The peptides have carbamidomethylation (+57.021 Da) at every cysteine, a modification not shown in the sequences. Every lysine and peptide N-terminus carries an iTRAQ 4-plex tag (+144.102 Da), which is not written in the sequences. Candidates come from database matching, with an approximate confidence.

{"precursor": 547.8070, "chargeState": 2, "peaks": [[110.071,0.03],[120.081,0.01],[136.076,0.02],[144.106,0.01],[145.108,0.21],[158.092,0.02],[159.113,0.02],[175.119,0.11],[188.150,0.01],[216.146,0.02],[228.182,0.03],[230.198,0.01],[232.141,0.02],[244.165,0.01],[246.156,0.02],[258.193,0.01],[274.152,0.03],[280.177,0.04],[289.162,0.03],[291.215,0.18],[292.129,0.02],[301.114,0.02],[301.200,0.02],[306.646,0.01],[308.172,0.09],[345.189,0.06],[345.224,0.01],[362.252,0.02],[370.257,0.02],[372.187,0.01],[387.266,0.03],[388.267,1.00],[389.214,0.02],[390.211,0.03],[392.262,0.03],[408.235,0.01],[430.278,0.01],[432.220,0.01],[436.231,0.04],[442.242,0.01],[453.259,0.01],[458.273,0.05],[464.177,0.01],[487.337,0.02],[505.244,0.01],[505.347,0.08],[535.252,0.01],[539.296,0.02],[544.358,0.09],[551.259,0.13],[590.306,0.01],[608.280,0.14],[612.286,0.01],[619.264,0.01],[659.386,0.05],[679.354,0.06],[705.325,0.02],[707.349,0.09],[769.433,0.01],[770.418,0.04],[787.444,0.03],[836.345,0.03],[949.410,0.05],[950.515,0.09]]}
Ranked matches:
1) YQDGVPK	99%
Mods: only the fixed ones
Elemental formula: C44[13C]6H79N11[15N]2O14
Error: -1.5 ppm
Backbone bonds with an ion: 6 of 6
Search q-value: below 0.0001
Protein: Carboxypeptidase Q (Cpq, Q9WVJ3)
Protein positions: 220-226
Precursor neutral mass: 1093.599 Da
Order not fixed by the main ion series: none
Assignments: y1 (291.22), y2 (388.27), y3 (487.34), y4 (544.36), y5 (659.39), y6 (787.44), b1 (308.17), b2 (436.23), b3 (551.26), b4 (608.28), b5 (707.35), y2-H2O (370.26), y6-H2O (769.43), y6-NH3 (770.42), a1 (280.18), a2 (408.24), a5 (679.35), precursor-NH3²⁺ (539.30), internal QDG (301.11), imm(Y) (136.08), tag ion (145.11)

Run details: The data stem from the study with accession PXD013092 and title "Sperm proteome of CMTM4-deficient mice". The sample was taken from Mus musculus. Recorded for this sample: material: sperm; itraq mix: Cmtm4 knockout and wild type. Protease: trypsin. MS/MS acquired on Q Exactive.